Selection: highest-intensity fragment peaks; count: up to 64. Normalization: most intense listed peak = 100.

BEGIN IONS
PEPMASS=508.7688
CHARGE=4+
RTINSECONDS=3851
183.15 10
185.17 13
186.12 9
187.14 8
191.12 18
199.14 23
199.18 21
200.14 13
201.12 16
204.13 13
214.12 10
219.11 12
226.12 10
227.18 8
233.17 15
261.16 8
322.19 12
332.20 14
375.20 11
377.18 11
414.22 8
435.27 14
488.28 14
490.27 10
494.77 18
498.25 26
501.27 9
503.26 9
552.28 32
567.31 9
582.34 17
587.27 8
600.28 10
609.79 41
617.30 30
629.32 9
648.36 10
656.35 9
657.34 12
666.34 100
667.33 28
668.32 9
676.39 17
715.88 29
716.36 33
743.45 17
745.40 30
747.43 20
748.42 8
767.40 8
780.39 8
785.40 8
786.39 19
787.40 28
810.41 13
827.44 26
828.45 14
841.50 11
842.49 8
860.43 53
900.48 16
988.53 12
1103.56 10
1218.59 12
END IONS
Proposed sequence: AFLASPEYVNLPINGNGKQ
Conf.: 0.90
Alternatives: none in contention
Elemental formula: C92H142N24O28
Error: +1.7 ppm
Backbone bonds with an ion: 7 of 18
From protein: Glutathione S-transferase P (GSTP1, P09211)
Position in protein: 192-210
Measured neutral mass: 2031.046 Da
Annotation: 716.36 [b7]; 617.30 [y6]; 827.44 [y8]; 191.12 [a2]; 332.20 [b3]; 810.41 [y8-NH3]; 219.11 [b2]; 600.28 [y6-NH3]; 490.27 [b5]; 503.26 [y5]; 414.22 [y8²⁺]

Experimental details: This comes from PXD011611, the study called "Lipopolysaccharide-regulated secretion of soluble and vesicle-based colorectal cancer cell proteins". The analysed material came from Homo sapiens. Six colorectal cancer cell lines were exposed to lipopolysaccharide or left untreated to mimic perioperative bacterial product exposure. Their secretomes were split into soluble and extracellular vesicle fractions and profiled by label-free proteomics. The sample: health: colorectal cancer. Proteins were digested with trypsin. Fragmentation by HCD; spectra measured on Q Exactive.